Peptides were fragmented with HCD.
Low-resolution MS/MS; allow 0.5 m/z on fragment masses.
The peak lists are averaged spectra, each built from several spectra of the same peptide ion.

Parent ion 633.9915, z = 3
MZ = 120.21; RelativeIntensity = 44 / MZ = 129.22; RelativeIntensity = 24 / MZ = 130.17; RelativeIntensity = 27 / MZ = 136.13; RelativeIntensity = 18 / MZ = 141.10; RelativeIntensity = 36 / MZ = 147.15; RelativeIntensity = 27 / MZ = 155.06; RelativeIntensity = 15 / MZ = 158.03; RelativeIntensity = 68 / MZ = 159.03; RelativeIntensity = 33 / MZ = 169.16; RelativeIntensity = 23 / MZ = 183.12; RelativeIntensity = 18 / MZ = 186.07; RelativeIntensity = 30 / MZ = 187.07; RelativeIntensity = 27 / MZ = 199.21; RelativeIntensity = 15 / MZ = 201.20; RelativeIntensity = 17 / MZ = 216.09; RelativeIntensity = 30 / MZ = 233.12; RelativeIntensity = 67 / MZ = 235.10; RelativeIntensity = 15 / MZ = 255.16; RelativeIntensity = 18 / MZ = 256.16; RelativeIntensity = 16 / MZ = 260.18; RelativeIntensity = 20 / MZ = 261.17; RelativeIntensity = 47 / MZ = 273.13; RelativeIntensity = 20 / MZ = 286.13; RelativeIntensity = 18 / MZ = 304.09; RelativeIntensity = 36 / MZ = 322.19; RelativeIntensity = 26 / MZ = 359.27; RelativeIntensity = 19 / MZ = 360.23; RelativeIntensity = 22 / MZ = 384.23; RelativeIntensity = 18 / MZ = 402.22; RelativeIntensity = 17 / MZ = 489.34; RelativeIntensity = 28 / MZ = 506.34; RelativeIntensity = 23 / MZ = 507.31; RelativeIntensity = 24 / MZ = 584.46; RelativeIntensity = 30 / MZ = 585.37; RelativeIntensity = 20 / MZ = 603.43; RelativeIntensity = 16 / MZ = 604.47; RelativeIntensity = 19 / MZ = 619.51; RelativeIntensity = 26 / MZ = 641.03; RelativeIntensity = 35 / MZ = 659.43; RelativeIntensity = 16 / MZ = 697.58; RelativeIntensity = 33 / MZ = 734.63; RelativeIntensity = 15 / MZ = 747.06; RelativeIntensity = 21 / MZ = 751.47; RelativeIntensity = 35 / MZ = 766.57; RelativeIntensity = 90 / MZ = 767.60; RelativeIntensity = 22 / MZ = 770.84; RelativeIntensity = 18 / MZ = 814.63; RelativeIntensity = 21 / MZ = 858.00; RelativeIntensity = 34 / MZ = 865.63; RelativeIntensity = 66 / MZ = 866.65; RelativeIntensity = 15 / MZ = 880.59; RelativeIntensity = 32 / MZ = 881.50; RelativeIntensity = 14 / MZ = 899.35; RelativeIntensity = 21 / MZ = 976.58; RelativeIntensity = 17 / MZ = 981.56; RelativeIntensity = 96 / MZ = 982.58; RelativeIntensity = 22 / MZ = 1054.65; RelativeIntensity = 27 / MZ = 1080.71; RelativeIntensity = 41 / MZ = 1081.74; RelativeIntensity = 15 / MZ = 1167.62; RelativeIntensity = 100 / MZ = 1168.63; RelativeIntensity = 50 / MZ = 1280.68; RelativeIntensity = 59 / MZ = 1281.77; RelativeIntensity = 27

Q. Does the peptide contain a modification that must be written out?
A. No, none.

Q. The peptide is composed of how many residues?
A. Its length is 16 residues.

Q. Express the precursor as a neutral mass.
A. Computed: 1898.953 Da. Method: (m/z − 1.00728) × 3.

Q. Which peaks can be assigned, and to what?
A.
- immonium F, 120.21
- y(1)-H2O, 129.22
- y(1)-NH3, 130.17
- y(1), 147.15
- a(2), 158.03
- b(2)-NH3, 169.16
- b(2), 186.07
- b(3)-H2O, 255.16
- b(3), 273.13
- b(4), 360.23
- y(3), 489.34
- b(5), 507.31
- y(9)++, 584.46
- y(4), 604.47
- y(10)++, 641.03
- y(11)++, 697.58
- y(5), 751.47
- y(12)++, 770.84
- y(13)++, 814.63
- y(14)++, 858.00
- y(6), 880.59
- y(6) M+1, 881.50
- y(7), 981.56
- y(7) M+1, 982.58
- y(8), 1080.71
- y(8) M+1, 1081.74
- y(9), 1167.62
- y(9) M+1, 1168.63
- y(10), 1280.68
- y(10) M+1, 1281.77

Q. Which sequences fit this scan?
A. NASSFILSVTEFDRWK
Estimated confidence: firm
Competing matches: nothing close

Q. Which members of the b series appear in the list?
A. b2, b3, b4 and b5.

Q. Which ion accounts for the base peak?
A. The peak at m/z 1167.62 is y(9): the last 9 residues (SVTEFDRWK), charge 1+.